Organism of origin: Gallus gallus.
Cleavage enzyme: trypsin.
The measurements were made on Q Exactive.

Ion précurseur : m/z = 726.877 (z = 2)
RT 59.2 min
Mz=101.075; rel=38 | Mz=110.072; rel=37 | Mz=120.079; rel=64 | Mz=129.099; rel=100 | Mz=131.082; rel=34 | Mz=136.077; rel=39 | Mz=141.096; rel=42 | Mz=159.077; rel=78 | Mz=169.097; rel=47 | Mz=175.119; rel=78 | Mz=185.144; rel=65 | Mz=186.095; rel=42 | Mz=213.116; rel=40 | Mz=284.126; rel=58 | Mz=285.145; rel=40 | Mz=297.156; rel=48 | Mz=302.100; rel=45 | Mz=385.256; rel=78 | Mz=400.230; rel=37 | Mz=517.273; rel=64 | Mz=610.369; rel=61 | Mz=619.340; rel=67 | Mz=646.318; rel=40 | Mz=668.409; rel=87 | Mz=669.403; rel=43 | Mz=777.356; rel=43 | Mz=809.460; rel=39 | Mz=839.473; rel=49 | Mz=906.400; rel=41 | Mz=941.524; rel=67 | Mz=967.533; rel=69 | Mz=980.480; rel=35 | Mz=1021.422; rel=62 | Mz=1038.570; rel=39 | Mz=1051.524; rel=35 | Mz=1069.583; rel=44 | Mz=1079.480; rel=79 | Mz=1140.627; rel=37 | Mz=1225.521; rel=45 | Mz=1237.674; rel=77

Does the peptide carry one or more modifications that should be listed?
No modification to report.

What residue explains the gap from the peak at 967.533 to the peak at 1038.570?
Delta = 71.037; match: alanine (A) (residue mass 71.037).

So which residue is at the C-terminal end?
Arginine, written R.

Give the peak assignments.
175.119 is y(1) +R, 400.230 is y(3) +PQ, 610.369 is y(5) +PL, 809.460 is y(7) +AQ, 967.533 is y(9) +SA, 1038.570 is y(10) +A, 302.100 is b(3) +GED, 159.077 is a(2), 297.156 is int AQP

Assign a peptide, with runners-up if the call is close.
GEDLASAAQPLPQR
Assignment confidence: 99%
Other candidates: -
Likely interfering peptide: SAAGFDEMEGPTSR, 2+, precursor 727.81. Ions: 517.273 is y(5), 646.318 is y(6), 777.356 is y(7), 906.400 is y(8), 1021.422 is y(9), 1225.521 is y(11)